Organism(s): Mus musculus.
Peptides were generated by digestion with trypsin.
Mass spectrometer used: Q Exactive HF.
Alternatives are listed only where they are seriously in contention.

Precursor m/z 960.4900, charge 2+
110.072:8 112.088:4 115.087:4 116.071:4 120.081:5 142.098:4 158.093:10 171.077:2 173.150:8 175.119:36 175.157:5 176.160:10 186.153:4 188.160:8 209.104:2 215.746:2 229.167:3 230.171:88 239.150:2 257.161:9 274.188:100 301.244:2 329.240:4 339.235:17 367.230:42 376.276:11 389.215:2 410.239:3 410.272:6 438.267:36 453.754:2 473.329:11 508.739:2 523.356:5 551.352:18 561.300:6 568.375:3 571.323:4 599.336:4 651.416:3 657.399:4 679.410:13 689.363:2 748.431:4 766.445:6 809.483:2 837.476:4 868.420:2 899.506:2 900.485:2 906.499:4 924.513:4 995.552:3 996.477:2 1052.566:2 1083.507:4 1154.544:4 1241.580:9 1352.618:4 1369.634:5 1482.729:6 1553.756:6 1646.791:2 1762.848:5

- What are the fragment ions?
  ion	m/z
y1 +R	175.119
y2 +V	274.188
y3 +D	389.215
y8	868.420
y10 +AG	996.477
y11 +S	1083.507
y12 +A	1154.544
y13 +S	1241.580
y14 +Q	1369.634
y15 +L	1482.729
y16 +A	1553.756
b1 +[+229.1629]-H	367.230
b2 +A	438.267
b3 +L	551.352
b4 +Q	679.410
b5 +S	766.445
b6 +A	837.476
b7 +S	924.513
b8 +A	995.552
b9 +G	1052.566
b15	1646.791
y1-NH3	158.093
y2-NH3	257.161
y14-NH3	1352.618
b5-H2O	748.431
b7-H2O	906.499
b10-H2O²⁺	561.300
a1	339.235
a2	410.272
a3	523.356
a4	651.416
a6	809.483
H immonium	110.072
R-NH3 immonium	112.088
F immonium	120.081
intact tag	230.171

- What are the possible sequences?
  [+229.1629]-HALQSASAGSGSFTDVR [fairly confident]

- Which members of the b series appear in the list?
  b1, b2, b3, b4, b5, b6, b7, b8, b9 and b15.

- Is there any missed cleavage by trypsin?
  Zero.

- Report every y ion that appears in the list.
  y1, y2, y3, y8, y10, y11, y12, y13, y14, y15 and y16.